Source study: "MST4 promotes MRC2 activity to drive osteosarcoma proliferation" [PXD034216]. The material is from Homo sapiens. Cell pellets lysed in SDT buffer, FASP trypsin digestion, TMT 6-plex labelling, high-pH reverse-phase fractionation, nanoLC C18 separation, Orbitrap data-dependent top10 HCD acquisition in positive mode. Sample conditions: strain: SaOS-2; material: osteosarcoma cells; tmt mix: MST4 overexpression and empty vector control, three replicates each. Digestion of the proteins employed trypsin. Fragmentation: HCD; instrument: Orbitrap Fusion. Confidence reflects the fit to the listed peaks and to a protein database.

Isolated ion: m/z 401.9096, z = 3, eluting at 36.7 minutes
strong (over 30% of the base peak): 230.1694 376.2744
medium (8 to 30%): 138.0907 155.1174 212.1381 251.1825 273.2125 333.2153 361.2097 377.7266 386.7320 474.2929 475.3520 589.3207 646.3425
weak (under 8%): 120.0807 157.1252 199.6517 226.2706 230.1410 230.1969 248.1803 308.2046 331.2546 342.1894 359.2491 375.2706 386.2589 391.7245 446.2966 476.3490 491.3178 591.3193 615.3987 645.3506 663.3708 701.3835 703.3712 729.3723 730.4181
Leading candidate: [TMT6plex]-MLDGT[Dehydrated]VK[TMT6plex]
Confidence: very likely
Mods: a TMT 6/10/11-plex tag on the N-terminus, dehydration on T5 and a TMT 6/10/11-plex tag on K7 | Molecular formula: C48[13C]8H96N10[15N]2O14S | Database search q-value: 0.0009 | From protein: Talin-1 (TLN1, Q9Y490) | Residues: 92-98 | Residues whose order the peaks leave open: none
Fragment assignments: 230.1694 is whole tag, 308.2046 is y4^2, 333.2153 is a1, 359.2491 is y1-17, 361.2097 is b1, 376.2744 is y1, 446.2966 is a2, 474.2929 is b2, 589.3207 is b3, 615.3987 is y4, 646.3425 is b4, 701.3835 is a5, 729.3723 is b5, 730.4181 is y5